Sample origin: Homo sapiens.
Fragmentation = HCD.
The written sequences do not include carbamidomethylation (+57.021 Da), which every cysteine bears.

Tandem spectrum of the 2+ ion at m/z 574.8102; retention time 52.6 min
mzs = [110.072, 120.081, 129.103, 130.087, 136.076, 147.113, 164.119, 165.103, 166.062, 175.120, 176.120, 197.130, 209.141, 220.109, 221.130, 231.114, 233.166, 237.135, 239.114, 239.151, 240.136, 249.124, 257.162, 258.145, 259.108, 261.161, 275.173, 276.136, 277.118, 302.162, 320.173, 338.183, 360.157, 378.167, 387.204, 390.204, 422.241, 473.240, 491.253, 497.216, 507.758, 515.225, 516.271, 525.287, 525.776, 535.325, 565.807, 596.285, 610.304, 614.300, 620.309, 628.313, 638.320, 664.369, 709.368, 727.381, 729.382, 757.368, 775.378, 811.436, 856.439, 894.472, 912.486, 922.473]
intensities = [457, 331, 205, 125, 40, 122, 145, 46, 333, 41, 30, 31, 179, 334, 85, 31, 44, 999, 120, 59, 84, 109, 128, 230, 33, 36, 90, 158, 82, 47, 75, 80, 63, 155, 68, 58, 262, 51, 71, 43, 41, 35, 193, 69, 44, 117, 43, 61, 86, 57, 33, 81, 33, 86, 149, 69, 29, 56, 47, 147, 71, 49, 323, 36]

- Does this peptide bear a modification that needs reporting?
  No, nothing to report.

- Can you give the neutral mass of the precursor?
  Multiplying (m/z − 1.00728) by 2 gives a neutral mass of 1147.606 Da.

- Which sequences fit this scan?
  VHTFEIFQK
Confidence: 99%

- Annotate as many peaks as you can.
  110.072 imm(H); 120.081 imm(F); 129.103 y1-H2O; 130.087 y1-NH3; 147.113 y1; 209.141 a2; 221.130 int. TF-CO; 231.114 int. TF-H2O; 233.166 int. IF-CO; 237.135 b2; 239.114 int. HT; 249.124 int. TF; 257.162 y2-H2O; 258.145 y2-NH3; 259.108 int. FE-H2O; 261.161 int. IF; 275.173 y2; 276.136 int. FQ; 277.118 int. FE; 320.173 b3-H2O; 338.183 b3; 360.157 int. TFE-H2O; 378.167 int. TFE; 390.204 int. FEI; 422.241 y3; 491.253 int. TFEI; 515.225 int. HTFE; 516.271 y8-H2O^2+; 535.325 y4; 565.807 p-H2O^2+; 596.285 b5-H2O; 614.300 b5; 664.369 y5; 709.368 b6-H2O; 727.381 b6; 811.436 y6; 856.439 b7-H2O; 894.472 y7-H2O; 912.486 y7

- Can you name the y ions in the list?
  y1, y2, y3, y4, y5, y6 and y7.

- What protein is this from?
  Transmembrane and coiled-coil domain-containing protein 3 (TMCO3, Q6UWJ1), residues 93 to 101.

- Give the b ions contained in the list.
  b2, b3, b5 and b6.